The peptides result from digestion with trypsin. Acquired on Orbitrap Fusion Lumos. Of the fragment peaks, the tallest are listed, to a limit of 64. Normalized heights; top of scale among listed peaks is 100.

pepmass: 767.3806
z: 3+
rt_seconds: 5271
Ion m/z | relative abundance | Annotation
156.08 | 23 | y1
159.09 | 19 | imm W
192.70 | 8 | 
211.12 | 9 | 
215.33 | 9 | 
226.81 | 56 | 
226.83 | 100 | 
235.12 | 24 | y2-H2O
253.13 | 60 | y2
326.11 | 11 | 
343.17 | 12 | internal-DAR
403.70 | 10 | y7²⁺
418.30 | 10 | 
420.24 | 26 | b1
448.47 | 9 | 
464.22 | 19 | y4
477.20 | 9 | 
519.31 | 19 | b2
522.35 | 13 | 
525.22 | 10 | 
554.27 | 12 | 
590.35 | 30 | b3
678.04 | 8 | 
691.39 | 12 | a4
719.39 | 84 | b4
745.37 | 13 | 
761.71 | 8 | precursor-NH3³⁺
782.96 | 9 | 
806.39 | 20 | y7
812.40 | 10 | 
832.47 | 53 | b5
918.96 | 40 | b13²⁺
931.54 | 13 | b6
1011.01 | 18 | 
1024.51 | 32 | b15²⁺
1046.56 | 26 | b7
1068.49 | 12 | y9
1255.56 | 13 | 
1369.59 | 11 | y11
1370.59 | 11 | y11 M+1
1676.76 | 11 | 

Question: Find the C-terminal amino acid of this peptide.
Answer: H, histidine.

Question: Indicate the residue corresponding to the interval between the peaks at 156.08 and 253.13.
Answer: The separation is 97.05, consistent with proline (P) at residue mass 97.05.

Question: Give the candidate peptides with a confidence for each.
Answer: [+304.2071]-DVAELVDWFDARDPNPH
Conf.: 99%

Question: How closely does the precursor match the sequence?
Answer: Taking 767.3804 as the calculated m/z, the error equals +0.2 ppm.

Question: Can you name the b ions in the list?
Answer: b1, b2, b3, b4, b5, b6, b7, b13 and b15.

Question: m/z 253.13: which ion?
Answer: m/z 253.13: y2, the last 2 residues (PH), charge 1+.

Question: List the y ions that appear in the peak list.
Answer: y1, y2, y4, y7, y9 and y11.